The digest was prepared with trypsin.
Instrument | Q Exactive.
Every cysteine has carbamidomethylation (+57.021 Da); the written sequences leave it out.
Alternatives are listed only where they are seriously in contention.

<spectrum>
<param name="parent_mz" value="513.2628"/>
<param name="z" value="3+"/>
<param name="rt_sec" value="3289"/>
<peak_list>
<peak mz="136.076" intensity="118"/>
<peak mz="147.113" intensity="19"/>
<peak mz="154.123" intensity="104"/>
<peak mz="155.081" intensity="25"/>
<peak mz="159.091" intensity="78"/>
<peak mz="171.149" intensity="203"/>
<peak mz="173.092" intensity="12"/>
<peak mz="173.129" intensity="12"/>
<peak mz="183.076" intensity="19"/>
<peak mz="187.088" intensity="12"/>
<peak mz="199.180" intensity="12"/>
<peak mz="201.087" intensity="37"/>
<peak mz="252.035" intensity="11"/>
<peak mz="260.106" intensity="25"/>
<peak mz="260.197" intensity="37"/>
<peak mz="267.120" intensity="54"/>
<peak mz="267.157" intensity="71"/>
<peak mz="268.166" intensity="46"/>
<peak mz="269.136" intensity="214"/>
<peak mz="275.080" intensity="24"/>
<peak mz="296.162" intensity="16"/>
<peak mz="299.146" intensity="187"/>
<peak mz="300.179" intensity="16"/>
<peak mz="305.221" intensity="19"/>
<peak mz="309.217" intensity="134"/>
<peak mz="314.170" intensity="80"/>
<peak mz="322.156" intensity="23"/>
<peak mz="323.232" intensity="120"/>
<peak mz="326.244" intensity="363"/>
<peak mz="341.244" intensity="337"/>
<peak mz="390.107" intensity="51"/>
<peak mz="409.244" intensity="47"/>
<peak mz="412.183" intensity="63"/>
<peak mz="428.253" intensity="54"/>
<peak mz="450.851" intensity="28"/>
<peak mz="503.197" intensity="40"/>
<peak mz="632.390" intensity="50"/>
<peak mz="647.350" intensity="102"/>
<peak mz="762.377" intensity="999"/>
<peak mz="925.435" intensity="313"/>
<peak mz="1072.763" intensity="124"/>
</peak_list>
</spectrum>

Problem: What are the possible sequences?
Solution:
- EAIIWYDNCLLK (0.99)

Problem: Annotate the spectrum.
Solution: y6 (762.377), y7 (925.435), imm(Y) (136.076), y5 (647.350), b3 (314.170), imm(W) (159.091), y4^2 (267.157), DNC internal (390.107), b4-H2O (409.244), y2 (260.197), b2 (201.087), NC internal (275.080), y1 (147.113), b2-H2O (183.076), b3-H2O (296.162), a2 (173.092)

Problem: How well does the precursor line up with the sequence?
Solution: The computed m/z is 513.2622; the error is therefore +1.2 ppm.

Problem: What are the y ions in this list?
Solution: y1, y2, y4, y5, y6 and y7.

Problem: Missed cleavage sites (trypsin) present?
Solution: No site was missed.

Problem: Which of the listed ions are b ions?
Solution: b2 and b3.